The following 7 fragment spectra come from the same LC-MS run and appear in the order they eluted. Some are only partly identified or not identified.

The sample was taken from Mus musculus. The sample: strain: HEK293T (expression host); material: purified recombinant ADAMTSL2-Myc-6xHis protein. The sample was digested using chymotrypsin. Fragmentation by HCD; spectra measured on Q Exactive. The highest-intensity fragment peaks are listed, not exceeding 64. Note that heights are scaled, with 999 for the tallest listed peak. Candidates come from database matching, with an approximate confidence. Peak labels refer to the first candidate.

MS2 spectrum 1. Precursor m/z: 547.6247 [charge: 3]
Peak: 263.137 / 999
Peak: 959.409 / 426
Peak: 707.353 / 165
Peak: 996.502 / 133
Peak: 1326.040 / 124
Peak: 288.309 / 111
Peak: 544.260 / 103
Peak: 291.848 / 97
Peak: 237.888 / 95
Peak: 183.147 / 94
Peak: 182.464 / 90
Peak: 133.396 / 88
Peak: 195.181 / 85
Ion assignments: y2 (263.14), y10 (959.41), y11++ (544.26), y14++ (707.35)
Suggested sequence: KVVVQKGSGGTAEHPF (90%)
Chemical formula: C73H117N21O22 | Explained intensity: 65% | Bonds covered: 4 of 15 | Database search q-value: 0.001 | Taxon: Bos taurus

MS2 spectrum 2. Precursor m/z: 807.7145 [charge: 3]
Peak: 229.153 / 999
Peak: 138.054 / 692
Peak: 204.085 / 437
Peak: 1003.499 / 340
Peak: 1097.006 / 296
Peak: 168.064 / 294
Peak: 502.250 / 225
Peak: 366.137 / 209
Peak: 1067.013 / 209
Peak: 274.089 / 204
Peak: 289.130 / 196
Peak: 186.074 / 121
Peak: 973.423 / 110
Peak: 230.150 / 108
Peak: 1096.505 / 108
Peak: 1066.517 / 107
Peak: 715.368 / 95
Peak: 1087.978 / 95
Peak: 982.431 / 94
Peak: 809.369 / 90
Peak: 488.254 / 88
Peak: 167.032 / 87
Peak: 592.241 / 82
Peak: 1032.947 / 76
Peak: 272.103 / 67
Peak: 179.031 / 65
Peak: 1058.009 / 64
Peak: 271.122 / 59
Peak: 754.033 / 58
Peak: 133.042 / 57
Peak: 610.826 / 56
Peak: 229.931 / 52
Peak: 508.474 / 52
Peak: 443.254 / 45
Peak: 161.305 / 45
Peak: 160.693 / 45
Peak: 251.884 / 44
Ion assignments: y2 (229.15), y19++ (1066.52), b2 (289.13), b5 (592.24), b9 (1003.50), b9++ (502.25), b19++ (1096.51), y19-NH3++ (1058.01), b2-H2O (271.12), b2-NH3 (272.10), b17-NH3++ (973.42), b19-NH3++ (1087.98), a1 (133.04), internal-KT (230.15), y19++ isotope (1067.01), b19++ isotope (1097.01)
Suggested sequence: C(cam)KTSDGRVVPESQC(cam)QTETKPL via the M+1 peak (25%); else C(cam)KTSDGRVVPESQC(cam)Q(deam)TETKPL (15%); else C(cam)KTSDGRVVPESQ(deam)C(cam)QTETKPL (15%)

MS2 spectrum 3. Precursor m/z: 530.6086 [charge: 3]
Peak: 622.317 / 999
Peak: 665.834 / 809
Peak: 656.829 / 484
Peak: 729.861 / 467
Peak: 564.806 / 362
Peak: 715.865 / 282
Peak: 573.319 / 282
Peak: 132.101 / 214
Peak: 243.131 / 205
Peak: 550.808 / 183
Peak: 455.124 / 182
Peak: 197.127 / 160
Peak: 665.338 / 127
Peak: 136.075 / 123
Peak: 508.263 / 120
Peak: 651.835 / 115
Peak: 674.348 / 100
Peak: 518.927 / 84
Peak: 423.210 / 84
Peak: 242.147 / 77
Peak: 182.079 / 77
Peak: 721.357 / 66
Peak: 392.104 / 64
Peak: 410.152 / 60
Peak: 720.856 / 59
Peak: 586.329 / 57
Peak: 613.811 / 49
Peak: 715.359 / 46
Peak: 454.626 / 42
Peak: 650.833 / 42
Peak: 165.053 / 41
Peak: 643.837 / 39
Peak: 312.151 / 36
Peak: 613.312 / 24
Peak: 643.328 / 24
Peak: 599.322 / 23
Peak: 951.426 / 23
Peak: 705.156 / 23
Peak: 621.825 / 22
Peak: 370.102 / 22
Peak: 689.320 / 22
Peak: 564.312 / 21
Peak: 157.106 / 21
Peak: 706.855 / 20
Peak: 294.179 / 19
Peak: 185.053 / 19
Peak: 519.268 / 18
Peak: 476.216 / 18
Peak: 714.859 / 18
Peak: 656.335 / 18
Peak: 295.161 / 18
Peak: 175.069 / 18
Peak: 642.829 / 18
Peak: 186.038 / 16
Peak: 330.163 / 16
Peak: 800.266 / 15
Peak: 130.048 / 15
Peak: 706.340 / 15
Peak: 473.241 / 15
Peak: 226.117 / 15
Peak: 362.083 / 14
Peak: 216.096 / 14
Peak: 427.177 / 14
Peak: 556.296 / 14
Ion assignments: y1 (132.10), b4 (473.24), b6 (689.32), b7++ (423.21), b9++ (508.26), b10++ (564.81), b11++ (622.32), b12++ (665.83), b13++ (729.86), y2-H2O (242.15), y2-NH3 (243.13), y3-NH3 (330.16), b10-NH3++ (556.30), b11-H2O++ (613.31), b11-NH3++ (613.81), b12-H2O++ (656.83), b13-H2O++ (720.86), internal-SS (175.07), internal-SQ (216.10), b13-H2O++ isotope (721.36)
Suggested sequence: RQTSSERLGLN(deam)SQL (98%)
Chemical formula: C64H112N22O25 | Explained intensity: 61% | Bonds covered: 8 of 13 | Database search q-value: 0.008 | Taxon: Mus musculus

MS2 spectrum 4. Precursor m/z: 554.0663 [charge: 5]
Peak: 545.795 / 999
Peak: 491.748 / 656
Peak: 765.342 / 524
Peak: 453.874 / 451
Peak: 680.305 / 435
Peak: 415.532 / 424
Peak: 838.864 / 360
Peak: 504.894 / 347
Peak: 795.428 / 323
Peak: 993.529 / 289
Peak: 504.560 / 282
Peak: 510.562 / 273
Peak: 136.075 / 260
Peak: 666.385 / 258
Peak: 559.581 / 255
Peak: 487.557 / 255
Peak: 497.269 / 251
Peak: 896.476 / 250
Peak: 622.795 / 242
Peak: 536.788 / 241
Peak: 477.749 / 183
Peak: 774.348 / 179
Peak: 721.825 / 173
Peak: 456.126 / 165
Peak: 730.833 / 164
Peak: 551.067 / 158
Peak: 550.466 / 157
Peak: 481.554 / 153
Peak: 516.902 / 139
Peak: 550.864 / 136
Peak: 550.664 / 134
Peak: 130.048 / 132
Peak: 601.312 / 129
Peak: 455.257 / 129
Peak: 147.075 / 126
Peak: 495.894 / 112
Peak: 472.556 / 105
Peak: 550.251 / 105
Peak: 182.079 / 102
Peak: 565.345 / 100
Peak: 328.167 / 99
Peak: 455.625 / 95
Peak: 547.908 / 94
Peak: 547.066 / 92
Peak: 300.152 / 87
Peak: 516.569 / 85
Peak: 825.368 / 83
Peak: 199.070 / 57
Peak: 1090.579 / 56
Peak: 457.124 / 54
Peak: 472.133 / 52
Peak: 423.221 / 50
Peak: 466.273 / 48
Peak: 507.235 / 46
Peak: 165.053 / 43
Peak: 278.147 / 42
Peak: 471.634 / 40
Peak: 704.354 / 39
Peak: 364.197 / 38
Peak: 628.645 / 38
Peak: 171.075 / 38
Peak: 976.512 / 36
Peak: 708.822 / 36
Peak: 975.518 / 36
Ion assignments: y1 (182.08), y3 (466.27), y4 (565.35), y5 (666.39), y6 (795.43), y7 (896.48), y8 (993.53), y8++ (497.27), y9 (1090.58), y9++ (545.80), y9+++ (364.20), y12++ (704.35), b3 (328.17), b5++ (300.15), b7++ (423.22), b8++ (491.75), b10++ (622.80), b10+++ (415.53), b11++ (680.31), b11+++ (453.87), b12++ (730.83), b12+++ (487.56), b13++ (774.35), b13+++ (516.57), b14++ (838.86), b14+++ (559.58), y2-NH3++ (147.08), y8-H2O (975.52), y9-H2O++ (536.79), y10-H2O++ (601.31), b12-H2O++ (721.83), b13-H2O++ (765.34), p-H2O^5 (550.47), p-NH3^5 (550.66), imm. Y (136.08), b13+++ isotope (516.90), p-NH3^5 isotope (550.86), p-NH3^5 2nd isotope (551.07)
Suggested sequence: GRNRDFVHFDDTSEPPTETVRKY (99%)
Chemical formula: C120H180N36O40 | Explained intensity: 75% | Bonds covered: 16 of 22 | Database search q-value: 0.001 | Taxon: Bos taurus

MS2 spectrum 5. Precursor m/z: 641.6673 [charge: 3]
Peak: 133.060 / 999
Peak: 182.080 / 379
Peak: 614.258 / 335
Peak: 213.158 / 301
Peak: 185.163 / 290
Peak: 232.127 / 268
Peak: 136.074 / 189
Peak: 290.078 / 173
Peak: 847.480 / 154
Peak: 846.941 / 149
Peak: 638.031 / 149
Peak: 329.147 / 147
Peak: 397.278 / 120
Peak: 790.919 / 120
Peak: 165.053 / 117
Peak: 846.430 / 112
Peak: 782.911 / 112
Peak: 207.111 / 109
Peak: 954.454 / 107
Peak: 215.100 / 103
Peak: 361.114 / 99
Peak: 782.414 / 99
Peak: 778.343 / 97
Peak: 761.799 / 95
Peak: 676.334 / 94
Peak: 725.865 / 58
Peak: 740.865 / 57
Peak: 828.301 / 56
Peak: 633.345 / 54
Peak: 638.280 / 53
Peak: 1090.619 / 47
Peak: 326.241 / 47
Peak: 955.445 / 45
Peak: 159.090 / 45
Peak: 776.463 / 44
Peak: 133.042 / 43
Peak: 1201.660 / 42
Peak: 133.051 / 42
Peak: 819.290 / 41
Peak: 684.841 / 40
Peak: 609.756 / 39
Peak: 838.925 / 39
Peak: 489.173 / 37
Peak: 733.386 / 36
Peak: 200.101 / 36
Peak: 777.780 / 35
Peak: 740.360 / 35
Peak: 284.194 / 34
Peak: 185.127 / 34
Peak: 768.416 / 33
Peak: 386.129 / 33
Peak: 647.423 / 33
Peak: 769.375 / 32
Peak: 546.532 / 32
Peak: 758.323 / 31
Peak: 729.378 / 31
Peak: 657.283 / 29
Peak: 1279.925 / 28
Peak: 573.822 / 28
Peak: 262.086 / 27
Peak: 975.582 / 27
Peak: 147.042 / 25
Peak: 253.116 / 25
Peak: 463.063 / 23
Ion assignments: y1 (133.06), y2 (232.13), b2 (213.16), b3 (326.24), b4 (397.28), b6 (647.42), b7 (776.46), b9 (975.58), b10 (1090.62), b14++ (782.41), b15++ (846.43), y2-NH3 (215.10), a2 (185.16), internal-C(cam)EA (361.11), internal-C(cam)EAQ (489.17), imm. C(cam) (133.04), b14++ isotope (782.91)
Suggested sequence: VLIALHEAKDIC(cam)EAQVN (99%)
Chemical formula: C83H139N23O27S | Explained intensity: 43% | Bonds covered: 10 of 16 | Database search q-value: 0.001 | Taxon: Bos taurus

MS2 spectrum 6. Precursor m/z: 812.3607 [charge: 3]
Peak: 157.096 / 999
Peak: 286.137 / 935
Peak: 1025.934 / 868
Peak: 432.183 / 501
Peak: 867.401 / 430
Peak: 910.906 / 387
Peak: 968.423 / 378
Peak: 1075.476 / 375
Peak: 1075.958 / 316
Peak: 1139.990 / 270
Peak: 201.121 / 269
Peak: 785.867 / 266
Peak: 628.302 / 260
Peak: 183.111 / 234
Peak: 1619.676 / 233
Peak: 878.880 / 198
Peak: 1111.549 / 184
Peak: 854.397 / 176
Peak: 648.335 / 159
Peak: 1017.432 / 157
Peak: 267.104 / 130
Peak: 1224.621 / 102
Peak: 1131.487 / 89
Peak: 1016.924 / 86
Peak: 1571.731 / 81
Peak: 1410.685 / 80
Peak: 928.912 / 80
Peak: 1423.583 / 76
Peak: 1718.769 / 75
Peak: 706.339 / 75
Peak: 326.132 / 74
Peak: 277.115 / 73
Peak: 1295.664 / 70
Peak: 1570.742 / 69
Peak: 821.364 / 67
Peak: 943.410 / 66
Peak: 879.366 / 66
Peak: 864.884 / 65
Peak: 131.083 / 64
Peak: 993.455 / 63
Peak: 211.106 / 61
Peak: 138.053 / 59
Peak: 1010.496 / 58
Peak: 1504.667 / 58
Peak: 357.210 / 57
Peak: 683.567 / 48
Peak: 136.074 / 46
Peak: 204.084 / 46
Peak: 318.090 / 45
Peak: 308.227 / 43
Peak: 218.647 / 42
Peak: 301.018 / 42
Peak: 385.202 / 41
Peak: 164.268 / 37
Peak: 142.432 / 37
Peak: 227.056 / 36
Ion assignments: y3 (432.18), y5 (628.30), y7 (854.40), y8 (1010.50), y9 (1111.55), y10 (1224.62), y11 (1295.66), y11++ (648.34), y12 (1410.69), y13 (1570.74), y13++ (785.87), y14++ (867.40), y15++ (910.91), y16++ (968.42), y17++ (1025.93), y18++ (1075.48), y19++ (1139.99), b2 (157.10), b3 (286.14), b4 (385.20), y2-H2O (277.12), y17-H2O++ (1016.92), y17-NH3++ (1017.43), y19-NH3++ (1131.49), b18-H2O++ (993.46), a4 (357.21), internal-HE (267.10), internal-DDS (318.09), imm. Y (136.07)
Suggested sequence: GVEVDDSYC(cam)DALTRPEPVHEF (99%)
Chemical formula: C105H155N27O38S | Explained intensity: 74% | Bonds covered: 15 of 20 | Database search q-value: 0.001 | Taxon: Mus musculus

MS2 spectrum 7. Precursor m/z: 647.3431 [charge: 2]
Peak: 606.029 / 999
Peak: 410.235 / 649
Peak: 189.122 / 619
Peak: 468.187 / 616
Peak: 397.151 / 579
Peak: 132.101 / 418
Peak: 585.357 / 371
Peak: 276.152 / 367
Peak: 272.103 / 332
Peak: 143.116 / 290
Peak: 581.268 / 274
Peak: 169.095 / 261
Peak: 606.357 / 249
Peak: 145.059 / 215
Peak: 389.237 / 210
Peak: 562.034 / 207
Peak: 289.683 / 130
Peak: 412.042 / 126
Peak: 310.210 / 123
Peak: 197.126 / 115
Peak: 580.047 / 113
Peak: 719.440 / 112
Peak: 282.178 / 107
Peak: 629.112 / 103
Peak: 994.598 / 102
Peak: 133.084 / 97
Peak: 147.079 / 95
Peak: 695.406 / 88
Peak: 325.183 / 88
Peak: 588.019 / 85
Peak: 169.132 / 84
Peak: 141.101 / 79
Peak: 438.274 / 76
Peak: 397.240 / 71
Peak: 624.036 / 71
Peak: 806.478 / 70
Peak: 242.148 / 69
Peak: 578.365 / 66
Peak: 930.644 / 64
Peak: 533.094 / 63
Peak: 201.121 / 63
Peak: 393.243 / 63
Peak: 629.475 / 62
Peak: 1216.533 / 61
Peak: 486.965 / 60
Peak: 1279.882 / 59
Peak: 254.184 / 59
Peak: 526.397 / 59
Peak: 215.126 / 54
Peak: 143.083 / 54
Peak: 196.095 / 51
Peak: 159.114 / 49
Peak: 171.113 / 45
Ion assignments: y1 (132.10), y2 (189.12), y3 (276.15), y4 (389.24), y6 (585.36), b4 (397.15), b5 (468.19), b6 (581.27), y2-H2O (171.11), y7-H2O (695.41), a3 (272.10), internal-PA-CO (141.10), internal-SG (145.06), internal-PA (169.10), internal-VP-CO (169.13), internal-VP (197.13), internal-LS (201.12), internal-IQ (242.15), internal-PAI (282.18), internal-PVL (310.21), internal-QPV (325.18), internal-PVLS (397.24), internal-PAIQ (410.24), internal-PAIQPV (606.36)
Suggested sequence: C(pyrocam)GVPAIQPVLSGL (70%)